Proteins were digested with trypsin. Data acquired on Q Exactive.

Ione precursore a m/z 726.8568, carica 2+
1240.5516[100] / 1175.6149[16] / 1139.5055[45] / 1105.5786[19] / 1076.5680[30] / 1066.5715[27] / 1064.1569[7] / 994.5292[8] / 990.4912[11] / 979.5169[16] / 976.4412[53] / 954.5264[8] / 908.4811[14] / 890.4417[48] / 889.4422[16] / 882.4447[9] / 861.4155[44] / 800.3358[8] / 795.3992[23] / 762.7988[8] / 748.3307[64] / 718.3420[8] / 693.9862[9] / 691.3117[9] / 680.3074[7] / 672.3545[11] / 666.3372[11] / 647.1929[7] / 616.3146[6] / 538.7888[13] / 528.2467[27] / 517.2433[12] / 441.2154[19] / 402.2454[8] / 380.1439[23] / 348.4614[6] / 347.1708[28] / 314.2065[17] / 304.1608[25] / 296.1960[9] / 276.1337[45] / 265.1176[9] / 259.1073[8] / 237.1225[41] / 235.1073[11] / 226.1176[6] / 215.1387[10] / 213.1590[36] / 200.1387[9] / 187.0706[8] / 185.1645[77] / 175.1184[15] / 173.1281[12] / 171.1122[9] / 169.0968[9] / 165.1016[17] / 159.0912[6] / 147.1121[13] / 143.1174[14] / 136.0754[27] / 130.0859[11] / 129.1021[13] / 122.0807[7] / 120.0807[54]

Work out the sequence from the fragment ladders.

The precursor, m/z 726.8568 with charge state 2+, has neutral mass 1451.699 Da.

y series (read from the C-terminus; start 19.018, water plus a proton):
y1 147.1121: +128.0943 = K
y3 441.2154: +294.1033 = tentatively F + M(+15.99), or M + Y, order unknown
y4 528.2467: +87.0313 = S
y5 691.3117: +163.0650 = Y
y6 748.3307: +57.0190 = G
y7 861.4155: +113.0848 = L/I
y8 976.4412: +115.0257 = D
y9 1139.5055: +163.0643 = Y
y10 1240.5516: +101.0461 = T
Subtracting the last y ion from MH+: 212.15 = tentatively L/I + V, order unknown

In the b series, reading runs from the N-terminus and begins at a proton (1.007):
b2 213.1590: +212.1517 = tentatively L/I + V, order unknown
b3 314.2065: +101.0475 = T

That gives [212.1517 Da]TYDLGYS[294.1033 Da]K; these steps do not settle the rest. L stands for leucine or isoleucine, which have the same mass.

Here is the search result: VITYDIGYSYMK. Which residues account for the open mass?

VI accounts for the 212.1517 gap (calc. 212.152).
YM accounts for the 294.1033 gap (calc. 294.104).
Calculated mass 1451.701 Da; observed 1451.699 Da.

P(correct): 99%
Ion assignments: 1240.55 y10+, 185.16 a2+, 748.33 y6+, 976.44 y8+, 1139.51 y9+, 861.42 y7+, 237.12 internal TY-CO, 213.16 b2+, 528.25 y4+, 136.08 imm. Y, 380.14 internal TYD, 441.22 y3+, 314.21 b3+, 143.12 internal IG-CO, 129.10 y1-H2O+, 147.11 y1+, 130.09 y1-NH3+, 215.14 internal IT, 296.20 b3-H2O+, 171.11 internal IG, 265.12 internal TY, 691.31 y5+, 718.34 parent-NH3++